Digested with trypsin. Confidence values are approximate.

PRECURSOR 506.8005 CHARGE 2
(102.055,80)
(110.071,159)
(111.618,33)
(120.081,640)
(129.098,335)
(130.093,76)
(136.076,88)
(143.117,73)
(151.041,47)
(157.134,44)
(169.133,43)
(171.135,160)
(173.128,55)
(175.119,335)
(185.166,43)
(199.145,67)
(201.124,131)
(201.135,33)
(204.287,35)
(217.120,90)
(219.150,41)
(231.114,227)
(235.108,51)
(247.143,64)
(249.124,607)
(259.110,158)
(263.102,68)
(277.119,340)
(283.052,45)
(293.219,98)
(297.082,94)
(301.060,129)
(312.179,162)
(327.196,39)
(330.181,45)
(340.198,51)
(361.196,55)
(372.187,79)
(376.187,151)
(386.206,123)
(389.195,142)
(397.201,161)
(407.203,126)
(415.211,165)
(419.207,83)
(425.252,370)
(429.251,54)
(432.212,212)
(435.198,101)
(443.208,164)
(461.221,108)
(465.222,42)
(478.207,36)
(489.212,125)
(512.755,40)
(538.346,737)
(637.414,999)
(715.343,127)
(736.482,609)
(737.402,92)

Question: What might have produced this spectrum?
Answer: {"EFVVLLHR": "95%"}

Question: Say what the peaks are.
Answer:
637.414: y5
538.346: y4
120.081: immonium F
736.482: y6
249.124: a2
277.119: b2
175.119: y1
312.179: y2
110.071: immonium H
259.110: b2-H2O
376.187: b3
102.055: a1
199.145: int. VV
247.143: int. FV
219.150: int. FV-CO

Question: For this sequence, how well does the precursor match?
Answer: The m/z calculates to 506.8006, so the error is -0.1 ppm.

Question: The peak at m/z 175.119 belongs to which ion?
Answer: At m/z 175.119: y1, corresponding to the last residue (R), charge 1+.

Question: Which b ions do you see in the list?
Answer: b2 and b3.